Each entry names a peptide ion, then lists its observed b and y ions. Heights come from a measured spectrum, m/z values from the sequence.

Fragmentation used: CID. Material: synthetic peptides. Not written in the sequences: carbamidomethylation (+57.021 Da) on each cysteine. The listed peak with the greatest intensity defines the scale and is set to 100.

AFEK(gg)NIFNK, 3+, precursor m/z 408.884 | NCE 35
BEGIN PEAKS
> peak(131.081, 1) [y2^2+]
> peak(147.113, 36) [y1]
> peak(204.616, 5) [y3^2+]
> peak(219.113, 47) [b2]
> peak(261.156, 35) [y2]
> peak(295.650, 20) [b4^2+]
> peak(318.179, 6) [y5^2+]
> peak(348.155, 10) [b3]
> peak(352.672, 34) [b5^2+]
> peak(409.214, 2) [b6^2+]
> peak(439.248, 25) [y6^2+]
> peak(482.748, 4) [b7^2+]
> peak(503.769, 100) [y7^2+]
> peak(521.308, 32) [y4]
> peak(539.769, 6) [b8^2+]
> peak(577.304, 20) [y8^2+]
> peak(590.293, 19) [b4]
> peak(635.351, 15) [y5]
> peak(704.336, 30) [b5]
END PEAKS

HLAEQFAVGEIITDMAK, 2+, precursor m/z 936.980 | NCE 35
BEGIN PEAKS
> peak(322.187, 4) [b3]
> peak(349.190, 12) [y3]
> peak(448.735, 1) [b8^2+]
> peak(451.230, 9) [b4]
> peak(460.742, 2) [y8^2+]
> peak(464.217, 6) [y4]
> peak(541.767, 3) [b10^2+]
> peak(565.265, 21) [y5]
> peak(579.289, 13) [b5]
> peak(598.309, 4) [b11^2+]
> peak(647.839, 3) [y12^2+]
> peak(654.851, 2) [b12^2+]
> peak(678.349, 18) [y6]
> peak(705.375, 3) [b13^2+]
> peak(726.357, 26) [b6]
> peak(762.888, 6) [b14^2+]
> peak(776.390, 2) [y14^2+]
> peak(791.433, 16) [y7]
> peak(797.394, 33) [b7]
> peak(828.409, 6) [b15^2+]
> peak(863.927, 7) [b16^2+]
> peak(868.450, 9) [y16^2+]
> peak(896.462, 79) [b8]
> peak(920.476, 23) [y8]
> peak(953.484, 9) [b9]
> peak(977.497, 100) [y9]
> peak(1076.566, 40) [y10]
> peak(1082.526, 19) [b10]
> peak(1147.603, 45) [y11]
> peak(1195.611, 19) [b11]
> peak(1294.671, 42) [y12]
> peak(1308.695, 23) [b12]
> peak(1409.742, 7) [b13]
> peak(1422.730, 24) [y13]
> peak(1524.769, 14) [b14]
> peak(1551.772, 24) [y14]
> peak(1622.809, 68) [y15]
> peak(1655.810, 6) [b15]
> peak(1726.847, 6) [b16]
> peak(1735.894, 3) [y16]
END PEAKS

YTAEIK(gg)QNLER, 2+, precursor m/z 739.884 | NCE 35
BEGIN PEAKS
> peak(265.118, 5) [b2]
> peak(304.162, 14) [y2]
> peak(336.155, 2) [b3]
> peak(417.246, 18) [y3]
> peak(451.246, 6) [y6^2+]
> peak(465.198, 22) [b4]
> peak(474.743, 2) [b7^2+]
> peak(507.788, 11) [y7^2+]
> peak(531.289, 33) [y4]
> peak(531.764, 17) [b8^2+]
> peak(572.309, 13) [y8^2+]
> peak(578.282, 22) [b5]
> peak(588.306, 1) [b9^2+]
> peak(607.828, 66) [y9^2+]
> peak(652.828, 2) [b10^2+]
> peak(658.352, 24) [y10^2+]
> peak(659.347, 87) [y5]
> peak(820.420, 30) [b6]
> peak(901.485, 100) [y6]
> peak(948.479, 19) [b7]
> peak(1014.569, 45) [y7]
> peak(1062.521, 7) [b8]
> peak(1143.612, 19) [y8]
> peak(1175.605, 13) [b9]
> peak(1214.649, 13) [y9]
> peak(1304.648, 16) [b10]
> peak(1315.696, 1) [y10]
END PEAKS

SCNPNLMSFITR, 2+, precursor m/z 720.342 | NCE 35
BEGIN PEAKS
> peak(248.070, 20) [b2]
> peak(276.167, 6) [y2]
> peak(362.113, 6) [b3]
> peak(389.251, 7) [y3]
> peak(536.319, 11) [y4]
> peak(539.789, 8) [y9^2+]
> peak(573.209, 2) [b5]
> peak(596.811, 28) [y10^2+]
> peak(623.351, 33) [y5]
> peak(676.826, 8) [y11^2+]
> peak(686.293, 14) [b6]
> peak(754.392, 36) [y6]
> peak(817.333, 11) [b7]
> peak(867.476, 10) [y7]
> peak(904.365, 4) [b8]
> peak(981.519, 6) [y8]
> peak(1051.434, 3) [b9]
> peak(1078.571, 100) [y9]
> peak(1164.518, 5) [b10]
> peak(1192.614, 38) [y10]
> peak(1265.565, 2) [b11]
END PEAKS

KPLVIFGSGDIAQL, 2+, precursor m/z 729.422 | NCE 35
BEGIN PEAKS
> peak(260.160, 7) [y2]
> peak(331.198, 5) [y3]
> peak(339.239, 2) [b3]
> peak(438.307, 20) [b4]
> peak(444.282, 2) [y4]
> peak(507.785, 2) [b10^2+]
> peak(551.392, 25) [b5]
> peak(559.309, 2) [y5]
> peak(564.327, 5) [b11^2+]
> peak(599.845, 10) [b12^2+]
> peak(616.330, 4) [y6]
> peak(663.874, 100) [b13^2+]
> peak(698.460, 16) [b6]
> peak(703.362, 3) [y7]
> peak(755.481, 3) [b7]
> peak(760.384, 8) [y8]
> peak(842.513, 6) [b8]
> peak(899.535, 2) [b9]
> peak(907.452, 17) [y9]
> peak(1014.562, 9) [b10]
> peak(1020.536, 14) [y10]
> peak(1119.604, 1) [y11]
> peak(1127.646, 34) [b11]
> peak(1198.683, 54) [b12]
> peak(1326.742, 1) [b13]
END PEAKS

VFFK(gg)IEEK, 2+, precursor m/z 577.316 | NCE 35
BEGIN PEAKS
> peak(247.144, 31) [b2]
> peak(276.155, 15) [y2]
> peak(380.714, 1) [y5^2+]
> peak(394.213, 6) [b3]
> peak(405.198, 14) [y3]
> peak(439.742, 2) [b6^2+]
> peak(454.248, 94) [y6^2+]
> peak(504.263, 3) [b7^2+]
> peak(518.282, 27) [y4]
> peak(527.782, 42) [y7^2+]
> peak(636.350, 16) [b4]
> peak(749.434, 18) [b5]
> peak(760.420, 32) [y5]
> peak(878.477, 21) [b6]
> peak(907.488, 100) [y6]
> peak(1007.520, 18) [b7]
> peak(1054.557, 5) [y7]
END PEAKS

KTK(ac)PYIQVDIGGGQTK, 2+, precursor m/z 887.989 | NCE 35
BEGIN PEAKS
> peak(376.219, 2) [y3]
> peak(388.201, 4) [y8^2+]
> peak(400.255, 12) [b3]
> peak(433.241, 7) [y4]
> peak(437.735, 3) [y9^2+]
> peak(490.262, 6) [y5]
> peak(497.308, 4) [b4]
> peak(547.283, 20) [y6]
> peak(558.306, 3) [y11^2+]
> peak(614.850, 2) [b10^2+]
> peak(639.838, 3) [y12^2+]
> peak(643.361, 6) [b11^2+]
> peak(660.372, 56) [b5]
> peak(688.364, 19) [y13^2+]
> peak(700.383, 3) [b13^2+]
> peak(764.412, 5) [b14^2+]
> peak(773.456, 33) [b6]
> peak(775.394, 22) [y8]
> peak(814.936, 8) [b15^2+]
> peak(823.941, 27) [y15^2+]
> peak(874.463, 13) [y9]
> peak(1000.583, 10) [b8]
> peak(1002.521, 23) [y10]
> peak(1115.605, 64) [y11]
> peak(1228.694, 13) [b10]
> peak(1278.669, 3) [y12]
> peak(1285.715, 3) [b11]
> peak(1342.737, 1) [b12]
> peak(1375.722, 100) [y13]
> peak(1399.758, 4) [b13]
> peak(1527.817, 6) [b14]
> peak(1545.827, 8) [y14]
> peak(1628.864, 4) [b15]
> peak(1646.875, 4) [y15]
END PEAKS

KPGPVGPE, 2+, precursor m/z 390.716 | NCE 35
BEGIN PEAKS
> peak(226.155, 100) [b2]
> peak(240.152, 1) [b5^2+]
> peak(245.113, 54) [y2]
> peak(283.176, 21) [b3]
> peak(302.135, 72) [y3]
> peak(317.190, 14) [b7^2+]
> peak(380.229, 3) [b4]
> peak(401.203, 2) [y4]
> peak(479.298, 86) [b5]
> peak(498.256, 6) [y5]
> peak(536.319, 70) [b6]
> peak(555.277, 98) [y6]
> peak(652.330, 7) [y7]
END PEAKS

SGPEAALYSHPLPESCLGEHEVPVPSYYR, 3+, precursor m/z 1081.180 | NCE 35
BEGIN PEAKS
> peak(343.169, 1) [y5^2+]
> peak(442.193, 3) [b5]
> peak(490.764, 2) [y8^2+]
> peak(501.246, 4) [y3]
> peak(507.238, 1) [b10^2+]
> peak(513.230, 4) [b6]
> peak(555.285, 3) [y9^2+]
> peak(588.278, 2) [y4]
> peak(612.306, 3) [b12^2+]
> peak(623.814, 5) [y10^2+]
> peak(626.314, 9) [b7]
> peak(660.833, 2) [b13^2+]
> peak(685.330, 28) [y5]
> peak(688.336, 3) [y11^2+]
> peak(716.846, 6) [y12^2+]
> peak(725.354, 3) [b14^2+]
> peak(768.870, 2) [b15^2+]
> peak(773.388, 6) [y13^2+]
> peak(784.399, 6) [y6]
> peak(789.378, 6) [b8]
> peak(848.885, 6) [b16^2+]
> peak(853.404, 4) [y14^2+]
> peak(876.410, 6) [b9]
> peak(881.452, 100) [y7]
> peak(896.920, 15) [y15^2+]
> peak(905.427, 7) [b17^2+]
> peak(933.938, 13) [b18^2+]
> peak(961.441, 10) [y16^2+]
> peak(980.520, 36) [y8]
> peak(998.459, 9) [b19^2+]
> peak(1009.967, 50) [y17^2+]
> peak(1013.469, 34) [b10]
> peak(1066.510, 14) [y18^2+]
> peak(1109.563, 22) [y9]
> peak(1110.521, 12) [b11]
> peak(1115.036, 66) [y19^2+]
> peak(1131.510, 44) [b21^2+]
> peak(1181.044, 68) [b22^2+]
> peak(1183.565, 29) [y20^2+]
> peak(1223.605, 18) [b12]
> peak(1227.081, 42) [y21^2+]
> peak(1229.571, 7) [b23^2+]
> peak(1246.621, 14) [y10]
> peak(1279.105, 13) [b24^2+]
> peak(1308.613, 35) [y22^2+]
> peak(1320.658, 6) [b13]
> peak(1327.631, 4) [b25^2+]
> peak(1365.155, 12) [y23^2+]
> peak(1371.147, 5) [b26^2+]
> peak(1375.664, 5) [y11]
> peak(1400.674, 23) [y24^2+]
> peak(1432.686, 8) [y12]
> peak(1436.192, 6) [y25^2+]
> peak(1449.701, 8) [b14]
> peak(1452.679, 5) [b27^2+]
> peak(1500.714, 6) [y26^2+]
> peak(1534.211, 5) [b28^2+]
> peak(1536.733, 4) [b15]
> peak(1545.770, 8) [y13]
> peak(1549.240, 3) [y27^2+]
> peak(1577.751, 2) [y28^2+]
> peak(1696.764, 1) [b16]
> peak(1705.800, 2) [y14]
> peak(1792.832, 3) [y15]
> peak(1809.848, 3) [b17]
> peak(1995.912, 3) [b19]
END PEAKS

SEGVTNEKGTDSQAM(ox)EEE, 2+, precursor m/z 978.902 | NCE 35
BEGIN PEAKS
> peak(277.103, 4) [y2]
> peak(373.172, 2) [b4]
> peak(406.146, 21) [y3]
> peak(474.219, 15) [b5]
> peak(502.238, 1) [b10^2+]
> peak(553.181, 24) [y4]
> peak(588.262, 7) [b6]
> peak(603.268, 2) [b12^2+]
> peak(624.218, 25) [y5]
> peak(685.275, 2) [y12^2+]
> peak(702.815, 3) [b14^2+]
> peak(717.305, 8) [b7]
> peak(742.296, 4) [y13^2+]
> peak(752.277, 9) [y6]
> peak(776.333, 14) [b15^2+]
> peak(792.820, 3) [y14^2+]
> peak(839.309, 32) [y7]
> peak(840.854, 25) [b16^2+]
> peak(842.354, 3) [y15^2+]
> peak(845.400, 6) [b8]
> peak(902.421, 3) [b9]
> peak(905.376, 100) [b17^2+]
> peak(935.386, 1) [y17^2+]
> peak(954.336, 6) [y8]
> peak(1003.469, 8) [b10]
> peak(1112.405, 6) [y10]
> peak(1118.496, 60) [b11]
> peak(1205.528, 21) [b12]
> peak(1240.500, 3) [y11]
> peak(1333.587, 54) [b13]
> peak(1369.542, 5) [y12]
> peak(1404.624, 46) [b14]
> peak(1483.585, 62) [y13]
> peak(1551.659, 32) [b15]
> peak(1680.702, 9) [b16]
END PEAKS

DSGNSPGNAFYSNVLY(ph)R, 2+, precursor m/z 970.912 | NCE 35
BEGIN PEAKS
> peak(374.131, 4) [b4]
> peak(418.149, 21) [y2]
> peak(461.163, 17) [b5]
> peak(531.233, 45) [y3]
> peak(558.215, 3) [b6]
> peak(571.258, 10) [y8^2+]
> peak(606.776, 2) [y9^2+]
> peak(615.237, 21) [b7]
> peak(630.301, 18) [y4]
> peak(663.798, 4) [y10^2+]
> peak(692.308, 23) [y11^2+]
> peak(729.280, 19) [b8]
> peak(740.835, 100) [y12^2+]
> peak(744.344, 21) [y5]
> peak(784.351, 38) [y13^2+]
> peak(800.317, 27) [b9]
> peak(831.376, 81) [y6]
> peak(841.372, 49) [y14^2+]
> peak(869.883, 22) [y15^2+]
> peak(913.399, 32) [y16^2+]
> peak(947.385, 48) [b10]
> peak(994.439, 74) [y7]
> peak(1110.449, 19) [b11]
> peak(1141.508, 68) [y8]
> peak(1197.481, 5) [b12]
> peak(1212.545, 49) [y9]
> peak(1311.524, 5) [b13]
> peak(1326.588, 37) [y10]
> peak(1383.609, 15) [y11]
> peak(1410.592, 22) [b14]
> peak(1480.662, 77) [y12]
> peak(1523.676, 15) [b15]
> peak(1567.694, 7) [y13]
> peak(1681.737, 2) [y14]
> peak(1766.706, 13) [b16]
END PEAKS

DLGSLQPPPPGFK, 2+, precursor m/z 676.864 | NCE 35
BEGIN PEAKS
> peak(286.140, 1) [b3]
> peak(373.172, 4) [b4]
> peak(448.255, 3) [y4]
> peak(486.256, 11) [b5]
> peak(545.308, 2) [y5]
> peak(562.809, 4) [y11^2+]
> peak(614.314, 57) [b6]
> peak(619.351, 1) [y12^2+]
> peak(642.361, 4) [y6]
> peak(711.367, 2) [b7]
> peak(739.414, 100) [y7]
> peak(867.472, 16) [y8]
> peak(905.473, 2) [b9]
> peak(980.556, 4) [y9]
> peak(1124.610, 2) [y11]
> peak(1206.615, 1) [b12]
END PEAKS

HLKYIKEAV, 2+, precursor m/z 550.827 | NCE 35
BEGIN PEAKS
> peak(189.123, 3) [y2]
> peak(223.634, 2) [y4^2+]
> peak(251.150, 63) [b2]
> peak(318.166, 1) [y3]
> peak(361.708, 1) [y6^2+]
> peak(379.245, 7) [b3]
> peak(392.247, 17) [b6^2+]
> peak(425.755, 2) [y7^2+]
> peak(446.261, 8) [y4]
> peak(456.769, 51) [b7^2+]
> peak(482.297, 18) [y8^2+]
> peak(492.287, 100) [b8^2+]
> peak(542.309, 66) [b4]
> peak(559.345, 4) [y5]
> peak(655.393, 14) [b5]
> peak(722.408, 18) [y6]
> peak(783.488, 12) [b6]
> peak(850.503, 72) [y7]
> peak(912.530, 2) [b7]
> peak(963.587, 14) [y8]
> peak(983.567, 2) [b8]
END PEAKS